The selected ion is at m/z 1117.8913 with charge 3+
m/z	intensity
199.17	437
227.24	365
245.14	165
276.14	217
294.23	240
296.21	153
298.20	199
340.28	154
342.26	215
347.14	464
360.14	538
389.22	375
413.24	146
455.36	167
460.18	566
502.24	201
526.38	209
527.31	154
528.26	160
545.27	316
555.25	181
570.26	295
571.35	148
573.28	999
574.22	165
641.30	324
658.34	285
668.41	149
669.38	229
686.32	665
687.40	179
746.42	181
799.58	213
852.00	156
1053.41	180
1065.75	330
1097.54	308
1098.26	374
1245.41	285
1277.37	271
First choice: IIAC[+57.0215]DLLPM[+15.9949]DPIVGVDFLQGDFRDELVM[+15.9949]K, probability 0.90
Mods: carbamidomethylation on C4, oxidation on M9 and oxidation on M28 | Theoretical neutral mass: 3350.6601 Da | Matched intensity: 47% | Bond coverage: 7 of 28 | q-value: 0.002 | Precursor neutral mass: 3350.652 Da
Peak identities:
ion	m/z
a2+	199.17
b2+	227.24
y2-H2O+	276.14
y2+	294.23
b3+	298.20
a5+	545.27
b5-H2O+	555.25
b5+	573.28
b5+ iso1	574.22
b6-H2O+	668.41
b6-NH3+	669.38
b6+	686.32
b6+ iso1	687.40
b7+	799.58
y22+++	852.00
y19++	1097.54
y22++	1277.37

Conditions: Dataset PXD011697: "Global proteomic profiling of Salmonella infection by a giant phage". Sample details: organism: Salmonella enterica serovar Typhimurium; material: cells; medium: M9CA medium with glucose. The proteins underwent trypsin digestion. The data come from Orbitrap Fusion Lumos. Fragment m/z values are accurate only to about 0.5.